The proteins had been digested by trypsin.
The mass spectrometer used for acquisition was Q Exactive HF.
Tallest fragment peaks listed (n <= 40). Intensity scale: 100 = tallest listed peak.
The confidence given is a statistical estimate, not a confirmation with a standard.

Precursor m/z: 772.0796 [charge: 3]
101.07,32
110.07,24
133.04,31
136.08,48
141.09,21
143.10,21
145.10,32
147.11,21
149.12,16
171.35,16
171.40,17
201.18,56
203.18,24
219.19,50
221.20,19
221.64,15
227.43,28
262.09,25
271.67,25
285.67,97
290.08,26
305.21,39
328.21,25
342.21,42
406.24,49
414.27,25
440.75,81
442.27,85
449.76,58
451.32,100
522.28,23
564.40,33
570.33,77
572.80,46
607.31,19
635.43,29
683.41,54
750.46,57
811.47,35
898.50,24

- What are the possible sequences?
  1. (+304.21)-HQIQSYTC(+57.02)EIDALK(+304.21), probability 0.99

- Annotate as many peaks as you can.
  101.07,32 [imm(Q)]
110.07,24 [imm(H)]
133.04,31 [imm(C(cam))]
136.08,48 [imm(Y)]
141.09,21 [unassigned]
143.10,21 [unassigned]
145.10,32 [unassigned]
147.11,21 [unassigned]
149.12,16 [unassigned]
171.35,16 [unassigned]
171.40,17 [unassigned]
201.18,56 [unassigned]
203.18,24 [unassigned]
219.19,50 [unassigned]
221.20,19 [unassigned]
221.64,15 [b1++]
227.43,28 [unassigned]
262.09,25 [unassigned]
271.67,25 [unassigned]
285.67,97 [b2++]
290.08,26 [internal C(+57.02)E]
305.21,39 [tag ion]
328.21,25 [unassigned]
342.21,42 [b3++]
406.24,49 [b4++]
414.27,25 [a1+]
440.75,81 [b5-H2O++]
442.27,85 [b1+]
449.76,58 [b5++]
451.32,100 [y1+]
522.28,23 [b6-H2O++]
564.40,33 [y2+]
570.33,77 [b2+]
572.80,46 [b7-H2O++]
607.31,19 [unassigned]
635.43,29 [y3+]
683.41,54 [b3+]
750.46,57 [y4+]
811.47,35 [b4+]
898.50,24 [b5+]

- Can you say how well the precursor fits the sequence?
  m/z (calc) = 772.0822; error = -3.4 ppm.